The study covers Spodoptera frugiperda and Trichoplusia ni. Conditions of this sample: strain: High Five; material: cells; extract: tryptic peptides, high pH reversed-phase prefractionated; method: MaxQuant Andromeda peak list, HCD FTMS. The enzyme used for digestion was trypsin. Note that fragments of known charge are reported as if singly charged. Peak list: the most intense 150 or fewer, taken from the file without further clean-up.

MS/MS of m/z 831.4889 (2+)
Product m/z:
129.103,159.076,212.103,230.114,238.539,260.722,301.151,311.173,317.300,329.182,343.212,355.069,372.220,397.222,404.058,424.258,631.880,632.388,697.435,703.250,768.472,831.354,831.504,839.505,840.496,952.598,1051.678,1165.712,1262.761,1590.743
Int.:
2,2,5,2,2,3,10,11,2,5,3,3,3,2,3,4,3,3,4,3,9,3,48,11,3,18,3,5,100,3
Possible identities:
1. VASAAPGGVLAAGALLAPR | confident
Calculated monoisotopic mass: 1660.9624 Da; Error: +0.5 ppm; Backbone bonds with an ion: 9 of 18; Species: Trichoplusia ni; Neutral mass: 1660.963 Da; Order not shown by the fragments: V1-A4, G13-L16, A17-R19
Annotation: 343.212 = y3, 697.435 = y7, 768.472 = y8, 839.505 = y9, 952.598 = y10, 1051.678 = y11, 1165.712 = y13, 1262.761 = y14, 631.880 = y14²⁺, 329.182 = b4, 311.173 = b4-H2O, 159.076 = AS internal, 212.103 = PGG internal, 230.114 = ASA internal, 301.151 = ASAA internal, 424.258 = PGGVL internal